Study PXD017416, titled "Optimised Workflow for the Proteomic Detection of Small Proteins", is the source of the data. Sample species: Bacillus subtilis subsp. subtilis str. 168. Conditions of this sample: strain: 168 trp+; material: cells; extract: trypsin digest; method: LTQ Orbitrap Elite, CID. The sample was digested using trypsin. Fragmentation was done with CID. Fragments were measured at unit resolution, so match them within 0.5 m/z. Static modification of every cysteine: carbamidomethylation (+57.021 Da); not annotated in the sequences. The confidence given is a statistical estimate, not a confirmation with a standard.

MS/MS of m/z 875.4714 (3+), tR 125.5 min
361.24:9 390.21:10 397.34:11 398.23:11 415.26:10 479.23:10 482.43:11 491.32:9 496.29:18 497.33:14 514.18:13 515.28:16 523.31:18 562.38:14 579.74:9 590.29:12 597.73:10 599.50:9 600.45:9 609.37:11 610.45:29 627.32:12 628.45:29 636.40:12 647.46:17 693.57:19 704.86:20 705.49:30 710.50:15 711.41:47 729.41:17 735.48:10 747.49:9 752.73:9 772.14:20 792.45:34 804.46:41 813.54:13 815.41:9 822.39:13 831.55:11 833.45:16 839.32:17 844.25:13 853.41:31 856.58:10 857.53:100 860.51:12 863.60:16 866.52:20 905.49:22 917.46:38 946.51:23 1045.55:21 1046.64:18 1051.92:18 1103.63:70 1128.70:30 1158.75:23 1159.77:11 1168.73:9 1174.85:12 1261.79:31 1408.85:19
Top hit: LAALPMAHNYPLSSPGVLGVLYAGGR
Confidence in the match: good
Mods: none
Calculated monoisotopic mass: 2623.3945 Da
Intensity explained: 24%
Organism: Bacillus subtilis
Precursor neutral mass: 2623.392 Da
Ions assigned: 523.31 y5, 590.29 b11(2+), 636.40 y6, 735.48 y7, 772.14 y16(2+), 792.45 y8, 853.41 y17(2+), 860.51 b17(2+), 905.49 y9, 917.46 b18(2+), 1051.92 b21(2+), 1128.70 y22(2+), 1158.75 y12, 1159.77 y12 13C, 1168.73 b23(2+)